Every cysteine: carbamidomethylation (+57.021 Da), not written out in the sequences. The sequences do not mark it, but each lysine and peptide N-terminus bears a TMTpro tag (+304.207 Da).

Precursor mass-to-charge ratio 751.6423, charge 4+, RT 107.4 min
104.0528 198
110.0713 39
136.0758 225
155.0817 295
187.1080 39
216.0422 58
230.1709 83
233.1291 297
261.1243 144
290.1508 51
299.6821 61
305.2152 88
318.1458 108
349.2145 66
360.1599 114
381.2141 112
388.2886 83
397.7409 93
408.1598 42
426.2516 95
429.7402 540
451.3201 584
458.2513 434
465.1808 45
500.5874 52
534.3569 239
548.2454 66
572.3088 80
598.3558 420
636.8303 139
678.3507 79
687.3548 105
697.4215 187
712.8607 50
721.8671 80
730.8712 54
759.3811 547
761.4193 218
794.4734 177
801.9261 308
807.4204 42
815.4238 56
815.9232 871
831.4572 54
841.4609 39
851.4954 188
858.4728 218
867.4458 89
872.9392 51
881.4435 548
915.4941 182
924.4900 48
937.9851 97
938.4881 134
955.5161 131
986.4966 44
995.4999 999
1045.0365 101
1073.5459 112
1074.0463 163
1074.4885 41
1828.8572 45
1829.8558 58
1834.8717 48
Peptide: Y[Phospho]YKETSGLMLDVGPYM[Oxidation]K
Estimated probability: 98%
PTMs: phosphorylation on Y1 and oxidation on M16
Molecular formula: C115[13C]21H215N22[15N]6O40PS2
Monoisotopic mass: 3002.5356 Da
Intensity explained: 87%
Taxon: Homo sapiens
Measured neutral mass: 3002.540 Da
Stretches of unproven order: Y2-K3
Annotation:
ion	m/z
y1+	451.3201
y2+	598.3558
y2++	299.6821
y3+	761.4193
y3++	381.2141
y4+	858.4728
y4++	429.7402
y5+	915.4941
y5++	458.2513
b1+	548.2454
b3++	572.3088
b4++	636.8303
b5++	687.3548
b6++	730.8712
b7++	759.3811
b8++	815.9232
b9++	881.4435
b10++	937.9851
b11++	995.4999
b12++	1045.0365
b13++	1073.5459
y2-CH4SO+	534.3569
y3-CH4SO+	697.4215
y3-CH4SO++	349.2145
y4-CH4SO+	794.4734
y4-CH4SO++	397.7409
y5-CH4SO+	851.4954
y5-CH4SO++	426.2516
b5-H2O++	678.3507
b6-H2O++	721.8671
b11-H2O++	986.4966
internal GP	155.0817
internal PY-CO	233.1291
internal PY	261.1243
internal GPY	318.1458
internal MLD	360.1599
internal PYM[Oxidation]	408.1598
internal GPYM[Oxidation]	465.1808
immonium M	104.0528
immonium Y	136.0758
immonium Y(ph)	216.0422
whole tag	305.2152
b10++ iso1	938.4881
b13++ iso1	1074.0463

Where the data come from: Organism: Homo sapiens. Conditions of this sample: material: pancreatic cancer cells. Protein digestion was performed with trypsin. Which instrument and fragmentation? Orbitrap Exploris 480 and HCD.